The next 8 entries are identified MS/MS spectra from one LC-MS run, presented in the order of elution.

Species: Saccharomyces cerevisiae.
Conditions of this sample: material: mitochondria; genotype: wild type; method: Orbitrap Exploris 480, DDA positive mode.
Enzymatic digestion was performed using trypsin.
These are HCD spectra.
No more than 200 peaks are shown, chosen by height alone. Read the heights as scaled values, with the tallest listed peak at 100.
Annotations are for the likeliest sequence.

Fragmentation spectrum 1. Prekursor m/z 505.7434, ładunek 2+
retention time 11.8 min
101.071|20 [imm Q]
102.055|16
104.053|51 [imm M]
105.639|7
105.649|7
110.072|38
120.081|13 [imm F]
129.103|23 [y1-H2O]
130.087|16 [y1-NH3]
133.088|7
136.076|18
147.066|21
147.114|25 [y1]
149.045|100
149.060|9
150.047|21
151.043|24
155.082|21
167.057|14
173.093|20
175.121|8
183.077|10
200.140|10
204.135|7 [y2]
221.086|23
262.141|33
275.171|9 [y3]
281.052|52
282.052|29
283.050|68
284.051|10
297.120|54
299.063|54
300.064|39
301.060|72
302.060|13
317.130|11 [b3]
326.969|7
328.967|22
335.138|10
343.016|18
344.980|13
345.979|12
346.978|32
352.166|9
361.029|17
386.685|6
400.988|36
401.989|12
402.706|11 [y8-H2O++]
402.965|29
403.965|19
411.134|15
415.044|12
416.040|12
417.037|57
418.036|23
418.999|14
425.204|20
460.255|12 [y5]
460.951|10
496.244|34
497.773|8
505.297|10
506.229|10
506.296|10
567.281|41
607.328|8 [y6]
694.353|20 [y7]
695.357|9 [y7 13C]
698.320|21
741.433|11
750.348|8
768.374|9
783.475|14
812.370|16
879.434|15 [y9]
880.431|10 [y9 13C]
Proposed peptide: MGQSFNAAGK (high, 90%)
Theoretical neutral mass: 1009.4651 Da
Bond coverage: 7 of 9
Precursor neutral mass: 1009.472 Da
Order not shown by the fragments: G2-Q3, N6-A7
Another precursor seems to contribute: EANMAAYDK, charge 2, m/z 506.72; its peaks: 262.141 = y2, 425.204 = y3, 496.244 = y4, 567.281 = y5, 698.320 = y6, 812.370 = y7

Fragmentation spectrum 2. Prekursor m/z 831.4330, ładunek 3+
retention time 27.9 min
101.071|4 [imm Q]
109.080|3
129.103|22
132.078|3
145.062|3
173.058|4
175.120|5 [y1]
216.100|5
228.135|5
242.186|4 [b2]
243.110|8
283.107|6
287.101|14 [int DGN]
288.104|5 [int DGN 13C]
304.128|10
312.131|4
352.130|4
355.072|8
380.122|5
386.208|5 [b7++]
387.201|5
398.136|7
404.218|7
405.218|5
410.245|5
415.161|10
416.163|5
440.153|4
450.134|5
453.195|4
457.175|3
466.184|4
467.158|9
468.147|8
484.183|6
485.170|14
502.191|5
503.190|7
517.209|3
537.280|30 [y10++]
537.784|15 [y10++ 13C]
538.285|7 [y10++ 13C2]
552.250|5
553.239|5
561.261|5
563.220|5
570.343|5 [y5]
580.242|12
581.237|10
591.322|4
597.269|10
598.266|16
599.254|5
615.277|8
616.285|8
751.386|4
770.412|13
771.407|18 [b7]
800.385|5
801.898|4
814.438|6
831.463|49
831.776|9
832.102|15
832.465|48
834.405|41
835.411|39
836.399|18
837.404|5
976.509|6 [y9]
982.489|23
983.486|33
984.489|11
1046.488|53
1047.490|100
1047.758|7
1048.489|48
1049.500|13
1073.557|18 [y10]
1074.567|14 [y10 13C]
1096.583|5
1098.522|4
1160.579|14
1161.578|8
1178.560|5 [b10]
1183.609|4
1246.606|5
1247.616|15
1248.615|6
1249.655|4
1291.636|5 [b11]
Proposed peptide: LKDKDGNEFMLKPPHGDGLPQR (high, 90%)
Theoretical neutral mass: 2491.2642 Da
Bond coverage: 8 of 21
Precursor neutral mass: 2491.277 Da
Order not shown by the fragments: L1-K2, D3-N7, E8-M10, P14-D17, G18-Q21

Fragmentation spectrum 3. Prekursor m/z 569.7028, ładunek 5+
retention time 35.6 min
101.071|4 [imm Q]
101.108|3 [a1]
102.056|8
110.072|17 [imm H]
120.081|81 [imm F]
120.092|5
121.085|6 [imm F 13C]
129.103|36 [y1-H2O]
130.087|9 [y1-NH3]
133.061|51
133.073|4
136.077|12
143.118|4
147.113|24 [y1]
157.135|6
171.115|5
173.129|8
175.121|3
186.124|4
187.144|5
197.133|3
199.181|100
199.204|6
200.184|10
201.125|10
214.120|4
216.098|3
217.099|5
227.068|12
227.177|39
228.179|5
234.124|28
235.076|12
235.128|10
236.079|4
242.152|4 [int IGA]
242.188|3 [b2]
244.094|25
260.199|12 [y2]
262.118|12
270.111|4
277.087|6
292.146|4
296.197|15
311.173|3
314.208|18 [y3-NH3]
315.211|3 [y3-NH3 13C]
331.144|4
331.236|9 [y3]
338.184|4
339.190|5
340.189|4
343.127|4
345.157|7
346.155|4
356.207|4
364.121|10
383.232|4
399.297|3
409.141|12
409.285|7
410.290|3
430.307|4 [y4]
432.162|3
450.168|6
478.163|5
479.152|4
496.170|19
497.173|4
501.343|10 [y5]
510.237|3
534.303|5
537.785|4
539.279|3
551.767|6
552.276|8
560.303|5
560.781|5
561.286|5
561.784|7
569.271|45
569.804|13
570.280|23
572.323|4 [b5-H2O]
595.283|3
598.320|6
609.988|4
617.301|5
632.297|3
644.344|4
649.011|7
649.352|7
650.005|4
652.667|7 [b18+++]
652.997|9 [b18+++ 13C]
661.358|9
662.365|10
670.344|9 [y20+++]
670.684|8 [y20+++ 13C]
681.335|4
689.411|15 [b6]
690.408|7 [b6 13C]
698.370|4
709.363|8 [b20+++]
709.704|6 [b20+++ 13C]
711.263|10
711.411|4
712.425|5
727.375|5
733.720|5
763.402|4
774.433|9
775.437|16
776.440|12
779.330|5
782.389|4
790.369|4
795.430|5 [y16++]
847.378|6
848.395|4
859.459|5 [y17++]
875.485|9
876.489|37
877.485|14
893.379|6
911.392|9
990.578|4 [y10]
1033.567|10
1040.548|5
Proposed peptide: KINFSVFPGHQGGPHNHTIGAM[Oxidation]AVALK (high, 90%)
Theoretical neutral mass: 2843.4653 Da
Bond coverage: 13 of 26
Precursor neutral mass: 2843.478 Da
Order not shown by the fragments: K1-I2, N3-V6, P8-H10, G12-H17, I19-G20, A21-M22

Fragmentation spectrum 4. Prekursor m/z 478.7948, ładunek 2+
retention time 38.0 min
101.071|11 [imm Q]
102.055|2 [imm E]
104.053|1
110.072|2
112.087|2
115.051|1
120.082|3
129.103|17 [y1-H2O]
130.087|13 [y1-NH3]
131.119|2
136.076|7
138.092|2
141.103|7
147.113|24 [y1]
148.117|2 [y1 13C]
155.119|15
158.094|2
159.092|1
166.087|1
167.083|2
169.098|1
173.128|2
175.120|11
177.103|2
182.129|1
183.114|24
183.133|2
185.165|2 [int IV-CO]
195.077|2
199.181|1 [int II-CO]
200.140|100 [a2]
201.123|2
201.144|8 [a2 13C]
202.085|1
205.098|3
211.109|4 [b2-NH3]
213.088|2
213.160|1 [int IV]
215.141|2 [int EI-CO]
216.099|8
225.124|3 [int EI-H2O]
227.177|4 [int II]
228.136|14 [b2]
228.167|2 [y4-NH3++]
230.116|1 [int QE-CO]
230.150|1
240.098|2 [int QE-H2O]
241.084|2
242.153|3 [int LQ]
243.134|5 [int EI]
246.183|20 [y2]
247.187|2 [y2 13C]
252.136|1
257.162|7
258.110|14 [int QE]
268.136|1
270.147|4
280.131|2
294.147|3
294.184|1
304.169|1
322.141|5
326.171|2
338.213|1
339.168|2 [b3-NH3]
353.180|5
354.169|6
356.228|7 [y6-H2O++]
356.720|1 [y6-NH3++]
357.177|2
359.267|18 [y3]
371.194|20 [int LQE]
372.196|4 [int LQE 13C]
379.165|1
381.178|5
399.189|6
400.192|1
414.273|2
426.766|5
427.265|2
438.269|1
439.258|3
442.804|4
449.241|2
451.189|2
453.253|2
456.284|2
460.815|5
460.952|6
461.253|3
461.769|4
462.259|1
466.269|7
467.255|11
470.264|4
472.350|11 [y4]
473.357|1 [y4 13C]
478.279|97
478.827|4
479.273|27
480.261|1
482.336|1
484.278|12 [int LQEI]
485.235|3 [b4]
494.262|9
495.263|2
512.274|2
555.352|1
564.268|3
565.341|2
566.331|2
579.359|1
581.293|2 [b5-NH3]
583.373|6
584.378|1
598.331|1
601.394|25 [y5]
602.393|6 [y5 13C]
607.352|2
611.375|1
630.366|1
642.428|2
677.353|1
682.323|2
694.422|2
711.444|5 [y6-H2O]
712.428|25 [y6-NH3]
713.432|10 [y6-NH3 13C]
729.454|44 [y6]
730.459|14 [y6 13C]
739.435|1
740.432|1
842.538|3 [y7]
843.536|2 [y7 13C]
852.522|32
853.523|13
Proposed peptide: NLQEIIVK (very high, 99%)
Theoretical neutral mass: 955.5702 Da
Bond coverage: 7 of 7
Precursor neutral mass: 955.575 Da
Order not shown by the fragments: none

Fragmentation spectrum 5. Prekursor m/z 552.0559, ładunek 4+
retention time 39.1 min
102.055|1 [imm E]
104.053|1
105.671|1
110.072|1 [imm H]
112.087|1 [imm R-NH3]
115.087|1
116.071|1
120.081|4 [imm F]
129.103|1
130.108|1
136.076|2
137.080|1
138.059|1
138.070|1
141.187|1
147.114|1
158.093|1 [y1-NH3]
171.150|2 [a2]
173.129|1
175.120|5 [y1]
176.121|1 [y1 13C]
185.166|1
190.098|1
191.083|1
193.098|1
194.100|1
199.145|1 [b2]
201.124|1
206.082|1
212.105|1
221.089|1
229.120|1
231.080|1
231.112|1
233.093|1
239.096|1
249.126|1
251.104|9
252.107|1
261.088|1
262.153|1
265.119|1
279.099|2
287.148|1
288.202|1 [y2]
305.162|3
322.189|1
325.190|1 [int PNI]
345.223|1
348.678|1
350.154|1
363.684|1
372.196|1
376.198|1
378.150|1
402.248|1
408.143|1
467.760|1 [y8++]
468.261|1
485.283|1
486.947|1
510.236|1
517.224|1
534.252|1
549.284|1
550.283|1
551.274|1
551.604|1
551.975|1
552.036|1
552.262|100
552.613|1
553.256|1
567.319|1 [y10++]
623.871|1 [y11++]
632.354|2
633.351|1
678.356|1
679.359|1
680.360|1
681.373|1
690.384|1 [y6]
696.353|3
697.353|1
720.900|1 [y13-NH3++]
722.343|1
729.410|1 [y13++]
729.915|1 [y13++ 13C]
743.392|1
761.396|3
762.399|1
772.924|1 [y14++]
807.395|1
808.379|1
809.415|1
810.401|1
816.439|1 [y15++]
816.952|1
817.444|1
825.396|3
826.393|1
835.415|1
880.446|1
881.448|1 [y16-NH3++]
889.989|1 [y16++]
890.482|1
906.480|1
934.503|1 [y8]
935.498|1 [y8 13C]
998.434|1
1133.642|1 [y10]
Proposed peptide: VVVEFSSPNIAKPFHAGHLR (very high, 99%)
Theoretical neutral mass: 2204.1855 Da
Bond coverage: 11 of 19
Precursor neutral mass: 2204.194 Da
Order not shown by the fragments: V3-E4, P8-N9, A11-K12, P13-F14, H15-H18
Another precursor seems to contribute: DYEFM[Oxidation]NIR, charge 2, m/z 552.25; its peaks: 279.099 = b2, 402.248 = y3, 408.143 = b3, 549.284 = y4, 696.353 = y5, 825.396 = y6

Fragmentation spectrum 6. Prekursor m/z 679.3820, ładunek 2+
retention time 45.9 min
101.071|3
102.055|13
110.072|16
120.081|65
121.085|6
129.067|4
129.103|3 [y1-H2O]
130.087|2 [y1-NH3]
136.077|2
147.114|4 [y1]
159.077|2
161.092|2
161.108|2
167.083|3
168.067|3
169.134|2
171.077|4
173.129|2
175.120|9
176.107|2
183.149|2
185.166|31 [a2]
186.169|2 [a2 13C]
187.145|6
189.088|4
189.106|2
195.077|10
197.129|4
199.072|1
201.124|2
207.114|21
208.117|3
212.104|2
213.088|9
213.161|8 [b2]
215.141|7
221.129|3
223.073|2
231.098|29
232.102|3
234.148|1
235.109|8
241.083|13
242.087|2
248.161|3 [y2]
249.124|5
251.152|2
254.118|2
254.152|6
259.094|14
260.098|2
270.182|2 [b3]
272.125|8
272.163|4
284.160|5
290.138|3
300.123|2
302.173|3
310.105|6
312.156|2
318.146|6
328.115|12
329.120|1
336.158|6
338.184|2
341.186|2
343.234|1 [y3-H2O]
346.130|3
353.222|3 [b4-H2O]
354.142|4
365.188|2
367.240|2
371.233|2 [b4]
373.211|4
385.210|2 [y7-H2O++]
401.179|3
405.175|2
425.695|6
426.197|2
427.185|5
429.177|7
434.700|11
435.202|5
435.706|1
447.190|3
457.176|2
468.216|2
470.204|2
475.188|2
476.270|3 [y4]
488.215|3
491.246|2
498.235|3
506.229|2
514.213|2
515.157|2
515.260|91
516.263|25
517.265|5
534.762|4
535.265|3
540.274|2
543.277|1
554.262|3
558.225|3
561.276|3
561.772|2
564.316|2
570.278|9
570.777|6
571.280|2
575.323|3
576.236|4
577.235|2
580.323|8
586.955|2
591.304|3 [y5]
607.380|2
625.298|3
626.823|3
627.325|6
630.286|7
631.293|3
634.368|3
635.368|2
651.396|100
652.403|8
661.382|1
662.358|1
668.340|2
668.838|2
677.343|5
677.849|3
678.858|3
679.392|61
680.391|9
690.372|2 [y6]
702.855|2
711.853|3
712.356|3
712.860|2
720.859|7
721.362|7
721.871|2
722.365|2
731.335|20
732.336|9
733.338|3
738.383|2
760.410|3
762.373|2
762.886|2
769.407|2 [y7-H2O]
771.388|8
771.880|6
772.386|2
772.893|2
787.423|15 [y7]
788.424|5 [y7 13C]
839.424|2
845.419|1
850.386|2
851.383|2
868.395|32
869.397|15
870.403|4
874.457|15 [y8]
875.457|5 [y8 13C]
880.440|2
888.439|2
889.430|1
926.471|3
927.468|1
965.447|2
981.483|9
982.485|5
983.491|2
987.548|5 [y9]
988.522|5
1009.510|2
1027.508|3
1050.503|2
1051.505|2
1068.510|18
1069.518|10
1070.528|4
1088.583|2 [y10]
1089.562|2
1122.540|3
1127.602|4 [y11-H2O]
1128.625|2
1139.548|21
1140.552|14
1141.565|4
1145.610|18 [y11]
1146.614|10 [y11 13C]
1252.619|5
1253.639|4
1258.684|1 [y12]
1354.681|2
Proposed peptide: VIGTLSPVDDITK (high, 90%)
Theoretical neutral mass: 1356.7500 Da
Bond coverage: 11 of 12
Precursor neutral mass: 1356.749 Da
Order not shown by the fragments: D10-I11
Another precursor seems to contribute: EESFTSTIASLHTDPNER, charge 3, m/z 678.66; its peaks: 175.120 = y1, 259.094 = b2, 515.260 = y4, 630.286 = y5, 731.335 = y6, 868.395 = y7, 981.483 = y8, 1068.510 = y9, 1139.548 = y10

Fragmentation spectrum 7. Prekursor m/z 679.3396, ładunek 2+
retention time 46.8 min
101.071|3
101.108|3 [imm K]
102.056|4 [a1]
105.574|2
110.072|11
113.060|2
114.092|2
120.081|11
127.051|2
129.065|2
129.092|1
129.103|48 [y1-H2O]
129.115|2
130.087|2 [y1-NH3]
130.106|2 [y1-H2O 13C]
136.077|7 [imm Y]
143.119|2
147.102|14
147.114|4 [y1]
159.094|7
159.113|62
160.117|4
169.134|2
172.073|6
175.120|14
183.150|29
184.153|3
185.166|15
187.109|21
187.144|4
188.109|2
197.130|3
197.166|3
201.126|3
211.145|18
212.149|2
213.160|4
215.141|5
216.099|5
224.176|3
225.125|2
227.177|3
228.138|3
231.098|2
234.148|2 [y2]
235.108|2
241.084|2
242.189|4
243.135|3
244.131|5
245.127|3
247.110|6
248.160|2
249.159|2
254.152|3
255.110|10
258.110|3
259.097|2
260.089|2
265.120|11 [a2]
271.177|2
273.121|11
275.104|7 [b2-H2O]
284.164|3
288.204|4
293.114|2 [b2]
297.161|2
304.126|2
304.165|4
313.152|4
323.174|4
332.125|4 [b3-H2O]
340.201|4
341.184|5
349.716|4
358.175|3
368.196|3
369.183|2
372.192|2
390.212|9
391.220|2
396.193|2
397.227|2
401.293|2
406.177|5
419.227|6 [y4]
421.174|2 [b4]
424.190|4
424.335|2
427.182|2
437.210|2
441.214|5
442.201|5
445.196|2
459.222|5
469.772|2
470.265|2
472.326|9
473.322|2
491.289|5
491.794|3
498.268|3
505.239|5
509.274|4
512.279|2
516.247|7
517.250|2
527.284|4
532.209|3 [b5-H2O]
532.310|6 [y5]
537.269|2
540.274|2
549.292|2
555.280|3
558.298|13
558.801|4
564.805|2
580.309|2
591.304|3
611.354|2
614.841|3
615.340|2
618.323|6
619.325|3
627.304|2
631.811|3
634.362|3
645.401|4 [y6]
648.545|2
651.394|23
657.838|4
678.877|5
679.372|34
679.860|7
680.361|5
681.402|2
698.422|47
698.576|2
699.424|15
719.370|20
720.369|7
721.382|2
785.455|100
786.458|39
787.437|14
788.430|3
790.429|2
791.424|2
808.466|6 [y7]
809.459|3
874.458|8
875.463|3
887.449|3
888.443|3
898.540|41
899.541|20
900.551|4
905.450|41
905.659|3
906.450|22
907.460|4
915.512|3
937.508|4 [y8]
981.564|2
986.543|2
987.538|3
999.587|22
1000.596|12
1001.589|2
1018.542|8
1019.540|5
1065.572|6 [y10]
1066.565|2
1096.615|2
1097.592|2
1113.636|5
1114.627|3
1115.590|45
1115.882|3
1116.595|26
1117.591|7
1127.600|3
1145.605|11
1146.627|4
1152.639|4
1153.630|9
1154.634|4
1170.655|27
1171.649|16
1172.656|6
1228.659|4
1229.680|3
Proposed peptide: EYGAEYLINASK (high, 90%)
Theoretical neutral mass: 1356.6561 Da
Bond coverage: 8 of 11
Precursor neutral mass: 1356.665 Da
Order not shown by the fragments: E1-Y2, G3-A4, N9-A10
Another precursor seems to contribute: SVGNTISPEAIIR, charge 2, m/z 678.88; its peaks: 175.120 = y1, 187.109 = b2, 244.131 = b3, 288.204 = y2, 358.175 = b4, 401.293 = y3, 459.222 = b5, 472.326 = y4, 698.422 = y6, 785.455 = y7, 898.540 = y8, 999.587 = y9, 1113.636 = y10, 1170.655 = y11

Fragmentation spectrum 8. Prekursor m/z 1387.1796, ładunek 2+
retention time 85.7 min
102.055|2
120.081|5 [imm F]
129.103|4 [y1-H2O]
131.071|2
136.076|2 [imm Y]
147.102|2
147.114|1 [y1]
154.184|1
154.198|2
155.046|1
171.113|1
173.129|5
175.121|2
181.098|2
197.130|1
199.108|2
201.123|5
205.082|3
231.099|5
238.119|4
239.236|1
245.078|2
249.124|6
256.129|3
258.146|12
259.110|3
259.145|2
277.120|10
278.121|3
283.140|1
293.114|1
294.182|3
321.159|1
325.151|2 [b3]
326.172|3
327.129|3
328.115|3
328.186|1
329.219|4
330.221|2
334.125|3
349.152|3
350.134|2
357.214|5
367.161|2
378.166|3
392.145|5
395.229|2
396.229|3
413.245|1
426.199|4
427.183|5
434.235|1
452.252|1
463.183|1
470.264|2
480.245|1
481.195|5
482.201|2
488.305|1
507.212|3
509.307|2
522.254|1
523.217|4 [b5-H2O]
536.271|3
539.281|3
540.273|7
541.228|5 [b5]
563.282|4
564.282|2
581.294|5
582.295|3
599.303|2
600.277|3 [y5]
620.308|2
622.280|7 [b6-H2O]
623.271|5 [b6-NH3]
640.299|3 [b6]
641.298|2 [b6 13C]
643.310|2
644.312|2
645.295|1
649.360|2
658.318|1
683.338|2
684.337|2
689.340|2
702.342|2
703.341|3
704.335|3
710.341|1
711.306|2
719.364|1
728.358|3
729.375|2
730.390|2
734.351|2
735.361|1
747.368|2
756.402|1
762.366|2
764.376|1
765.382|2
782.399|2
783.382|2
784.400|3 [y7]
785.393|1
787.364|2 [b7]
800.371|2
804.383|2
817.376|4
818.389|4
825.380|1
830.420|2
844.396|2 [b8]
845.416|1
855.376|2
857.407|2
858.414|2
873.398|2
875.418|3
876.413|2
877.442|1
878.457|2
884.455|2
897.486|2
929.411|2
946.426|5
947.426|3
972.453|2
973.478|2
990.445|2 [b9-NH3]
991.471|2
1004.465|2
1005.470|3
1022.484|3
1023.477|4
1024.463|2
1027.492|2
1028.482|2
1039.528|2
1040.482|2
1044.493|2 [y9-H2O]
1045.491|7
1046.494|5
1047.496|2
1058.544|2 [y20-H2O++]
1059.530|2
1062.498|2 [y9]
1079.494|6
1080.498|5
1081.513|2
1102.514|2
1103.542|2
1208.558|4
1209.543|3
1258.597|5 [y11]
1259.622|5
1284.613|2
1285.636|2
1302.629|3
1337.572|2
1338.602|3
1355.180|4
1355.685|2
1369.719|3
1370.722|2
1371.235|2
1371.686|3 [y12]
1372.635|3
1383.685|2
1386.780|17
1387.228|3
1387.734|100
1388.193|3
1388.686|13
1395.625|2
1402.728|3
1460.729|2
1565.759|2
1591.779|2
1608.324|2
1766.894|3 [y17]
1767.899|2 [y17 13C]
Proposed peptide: [Gln->pyro-Glu]-QNVDTVFGYPGGAILPVYDAIHNSDK (high, 90%)
Theoretical neutral mass: 2772.3395 Da
Bond coverage: 12 of 25
Precursor neutral mass: 2772.345 Da
Order not shown by the fragments: Q1-V3, D4-T5, P10-I14, P16-V17, Y18-D19, A20-I21, H22-D25